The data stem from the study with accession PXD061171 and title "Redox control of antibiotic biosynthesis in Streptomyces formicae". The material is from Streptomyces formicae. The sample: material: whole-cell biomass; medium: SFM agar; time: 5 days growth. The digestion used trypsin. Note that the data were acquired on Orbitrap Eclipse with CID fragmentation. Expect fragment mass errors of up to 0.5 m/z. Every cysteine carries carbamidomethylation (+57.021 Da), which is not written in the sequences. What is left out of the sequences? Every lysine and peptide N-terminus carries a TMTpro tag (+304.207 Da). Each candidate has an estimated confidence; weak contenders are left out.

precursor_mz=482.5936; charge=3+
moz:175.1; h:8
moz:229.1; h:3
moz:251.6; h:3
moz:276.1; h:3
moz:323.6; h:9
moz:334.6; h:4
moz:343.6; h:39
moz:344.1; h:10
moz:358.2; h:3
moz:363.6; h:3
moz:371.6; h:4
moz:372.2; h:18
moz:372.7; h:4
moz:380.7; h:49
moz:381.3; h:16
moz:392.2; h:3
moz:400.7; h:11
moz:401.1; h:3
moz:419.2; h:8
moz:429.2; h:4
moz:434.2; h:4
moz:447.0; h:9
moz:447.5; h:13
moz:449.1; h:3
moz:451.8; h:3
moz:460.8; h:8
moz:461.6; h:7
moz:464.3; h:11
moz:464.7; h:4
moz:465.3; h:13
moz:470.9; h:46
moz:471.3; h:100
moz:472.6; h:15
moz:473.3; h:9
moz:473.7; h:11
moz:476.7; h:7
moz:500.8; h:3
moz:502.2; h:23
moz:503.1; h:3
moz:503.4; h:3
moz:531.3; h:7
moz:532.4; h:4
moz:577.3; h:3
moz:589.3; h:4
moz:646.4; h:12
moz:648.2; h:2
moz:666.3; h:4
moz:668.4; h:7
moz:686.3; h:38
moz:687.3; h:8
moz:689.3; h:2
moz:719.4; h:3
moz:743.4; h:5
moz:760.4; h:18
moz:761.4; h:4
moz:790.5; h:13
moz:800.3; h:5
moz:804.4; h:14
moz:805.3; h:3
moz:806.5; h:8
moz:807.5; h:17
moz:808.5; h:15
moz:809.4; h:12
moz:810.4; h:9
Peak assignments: 175.1 = y1 +R | 276.1 = y2 +T | 502.2 = y4 +PE | 589.3 = y5 +S | 686.3 = y6 +P | 343.6 = y6^2 | 800.3 = y7 +N | 400.7 = y7^2 | 419.2 = b1 +N | 646.4 = b3 +LN | 760.4 = b4 +N | 380.7 = b4^2 | 472.6 = b6^2 +PS | 743.4 = b4-NH3 | 503.1 = y4 isotope | 687.3 = y6 isotope | 761.4 = b4 isotope
Top hit: NLNNPSPETR
Assignment confidence: almost certain
Mods: only the fixed ones | Calculated mass: 1444.7595 Da | Precursor error: -0.4 ppm | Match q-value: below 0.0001 | Protein match: Putative serine protease (KY5_1493, A0A291Q463) | Measured neutral mass: 1444.759 Da